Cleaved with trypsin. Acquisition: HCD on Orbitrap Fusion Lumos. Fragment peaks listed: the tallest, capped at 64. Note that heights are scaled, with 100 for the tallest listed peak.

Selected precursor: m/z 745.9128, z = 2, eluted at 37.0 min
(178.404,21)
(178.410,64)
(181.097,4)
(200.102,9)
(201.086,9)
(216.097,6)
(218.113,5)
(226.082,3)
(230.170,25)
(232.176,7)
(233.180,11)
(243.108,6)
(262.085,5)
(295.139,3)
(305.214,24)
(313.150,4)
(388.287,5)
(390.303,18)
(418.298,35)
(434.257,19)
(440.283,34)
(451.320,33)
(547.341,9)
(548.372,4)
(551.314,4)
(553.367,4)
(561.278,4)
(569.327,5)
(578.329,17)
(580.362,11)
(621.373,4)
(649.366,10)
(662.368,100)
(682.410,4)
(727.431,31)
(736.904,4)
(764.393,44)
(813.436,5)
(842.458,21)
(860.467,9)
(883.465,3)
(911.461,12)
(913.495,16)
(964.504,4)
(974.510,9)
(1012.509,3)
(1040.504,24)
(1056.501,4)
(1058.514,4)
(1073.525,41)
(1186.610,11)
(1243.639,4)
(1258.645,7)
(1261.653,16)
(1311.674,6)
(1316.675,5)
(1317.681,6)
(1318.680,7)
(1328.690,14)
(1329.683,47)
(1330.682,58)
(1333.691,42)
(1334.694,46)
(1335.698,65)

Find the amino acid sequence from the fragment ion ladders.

The 2+ precursor at m/z 745.9128 corresponds to a neutral mass of 1489.811 Da.

y series read C-terminus first; origin at water plus a proton (19.018):
y1 451.320: +432.302 = K(+304.21)
y2 580.362: +129.042 = E
y3 727.431: +147.069 = F
y4 842.458: +115.027 = D
y5 913.495: +71.037 = A
y6 1073.525: +160.030 = C(+57.02)
Gap from the last y ion to MH+: 417.29 = L/I with the terminal +304.21

b-ion ladder, read starting at the N-terminus, from a single proton (1.007):
b1 418.298: +417.291 = L/I with the terminal +304.21
b2 578.329: +160.031 = C(+57.02)
b3 649.366: +71.037 = A
b4 764.393: +115.027 = D
b5 911.461: +147.068 = F
b6 1040.504: +129.043 = E
What is left from the last b ion to MH+ less water: 432.30 = K(+304.21)

Assigned peptide [+304.2071]-IC[+57.0215]ADFEK[+304.2071], theoretical mass 1489.810 Da. These steps cannot tell L from I.

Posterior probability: 99%
What each peak is: cleaved tag 305.214 | a1 390.303 | b1 418.298 | y1 451.320 | b2 578.329 | y2 580.362 | a3 621.373 | b3 649.366 | y3 727.431 | prec-H2O++ 736.904 | b4 764.393 | y4 842.458 | a5 883.465 | b5 911.461 | y5 913.495 | a6 1012.509 | b6 1040.504 | y6-NH3 1056.501 | y6 1073.525